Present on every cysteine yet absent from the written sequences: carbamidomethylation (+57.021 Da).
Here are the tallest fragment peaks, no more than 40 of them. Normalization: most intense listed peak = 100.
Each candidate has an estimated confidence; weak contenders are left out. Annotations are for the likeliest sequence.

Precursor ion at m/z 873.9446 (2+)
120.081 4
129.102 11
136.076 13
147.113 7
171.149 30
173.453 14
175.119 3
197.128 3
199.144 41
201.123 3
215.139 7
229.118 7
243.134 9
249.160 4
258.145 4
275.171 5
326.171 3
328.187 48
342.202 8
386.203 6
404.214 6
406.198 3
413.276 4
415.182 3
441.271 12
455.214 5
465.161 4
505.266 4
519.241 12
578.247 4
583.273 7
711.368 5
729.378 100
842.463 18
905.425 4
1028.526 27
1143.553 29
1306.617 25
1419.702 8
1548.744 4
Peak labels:
y1-H2O: 129.102
immonium Y: 136.076
y1: 147.113
a2: 171.149
b2: 199.144
internal VE-CO: 201.123
internal EL-CO: 215.139
internal VE: 229.118
internal EL: 243.134
y2-NH3: 258.145
y2: 275.171
internal PLD: 326.171
b3: 328.187
internal VEL: 342.202
y3-H2O: 386.203
y3: 404.214
internal ELY: 406.198
a4: 413.276
internal DGEI: 415.182
b4: 441.271
internal PLDE: 455.214
internal YDGE: 465.161
internal VELY: 505.266
y4: 519.241
internal PLDEQ: 583.273
y6-H2O: 711.368
y6: 729.378
y7: 842.463
b8: 905.425
y9: 1028.526
y10: 1143.553
y11: 1306.617
y12: 1419.702
y13: 1548.744
Match: VVELYDGEIPLDEQK
Assignment confidence: high
Modifications: none
Share of listed intensity explained: 94%
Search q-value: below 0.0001
Protein: Endonuclease III (nth, A0AA86AP26)
Species: Sulfurospirillum multivorans
Measured neutral mass: 1745.875 Da
Residues whose order the peaks leave open: G7-E8, P10-L11

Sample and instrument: Species in the dataset: Sulfurospirillum multivorans and Sulfurospirillum cavolei NBRC 109482. Conditions of this sample: material: cells; extract: crude extract, short SDS gel cleanup. Digested with trypsin. The instrument in this experiment was Orbitrap Fusion; ions were fragmented by HCD.